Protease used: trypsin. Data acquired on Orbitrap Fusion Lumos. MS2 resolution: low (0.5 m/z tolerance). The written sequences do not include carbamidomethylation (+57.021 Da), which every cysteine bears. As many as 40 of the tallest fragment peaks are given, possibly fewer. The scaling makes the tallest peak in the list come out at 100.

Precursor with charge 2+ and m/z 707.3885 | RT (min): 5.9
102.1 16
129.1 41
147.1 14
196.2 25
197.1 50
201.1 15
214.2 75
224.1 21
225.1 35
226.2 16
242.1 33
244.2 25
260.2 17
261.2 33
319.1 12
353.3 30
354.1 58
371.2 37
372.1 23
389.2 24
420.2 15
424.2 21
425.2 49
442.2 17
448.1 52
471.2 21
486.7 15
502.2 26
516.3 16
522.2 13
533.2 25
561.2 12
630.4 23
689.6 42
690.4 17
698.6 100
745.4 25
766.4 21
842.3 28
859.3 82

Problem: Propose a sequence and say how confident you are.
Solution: QLEAINDKLQNK
Certainty: 99%

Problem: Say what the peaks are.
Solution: {"y1 +K": 147.1, "y2 +N": 261.2, "y3 +Q": 389.2, "y4 +L": 502.2, "y5 +K": 630.4, "y6 +D": 745.4, "y7 +N": 859.3, "y9^2 +AI": 522.2, "b2 +QL": 242.1, "b3 +E": 371.2, "b4 +A": 442.2, "y1-H2O": 129.1, "y2-NH3": 244.2, "b2-H2O": 224.1, "b2-NH3": 225.1, "b3-NH3": 354.1, "b4-H2O": 424.2, "b4-NH3": 425.2, "b7-H2O": 766.4, "a2": 214.2, "parent-H2O^2": 698.6}